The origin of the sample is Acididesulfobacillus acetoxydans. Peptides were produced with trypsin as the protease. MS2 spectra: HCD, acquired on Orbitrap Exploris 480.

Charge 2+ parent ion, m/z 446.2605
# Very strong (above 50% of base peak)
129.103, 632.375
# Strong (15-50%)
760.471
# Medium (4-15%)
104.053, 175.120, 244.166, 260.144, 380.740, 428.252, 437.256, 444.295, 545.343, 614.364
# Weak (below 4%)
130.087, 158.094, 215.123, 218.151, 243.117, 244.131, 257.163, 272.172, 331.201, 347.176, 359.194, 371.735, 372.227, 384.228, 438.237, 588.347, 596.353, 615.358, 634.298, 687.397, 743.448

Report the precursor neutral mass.
890.506 Da, which is the difference m/z − 1.00728 multiplied by 2.

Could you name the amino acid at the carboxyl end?
Residue: arginine (R).

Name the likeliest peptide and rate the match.
#1 MKSTGIVR (99%)

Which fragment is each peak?
175.120 [y_1 +R], 444.295 [y_4 +GIV], 545.343 [y_5 +T], 632.375 [y_6 +S], 760.471 [y_7 +K], 380.740 [y_7++], 260.144 [b_2 +MK], 347.176 [b_3 +S], 158.094 [y_1-NH3], 257.163 [y_2-NH3], 614.364 [y_6-H2O], 743.448 [y_7-NH3], 371.735 [y_7-H2O++], 372.227 [y_7-NH3++], 243.117 [b_2-NH3], 437.256 [prec-H2O++], 359.194 [int STGI], 104.053 [M immonium]

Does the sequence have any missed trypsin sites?
Yes; the enzyme missed 1, after K2.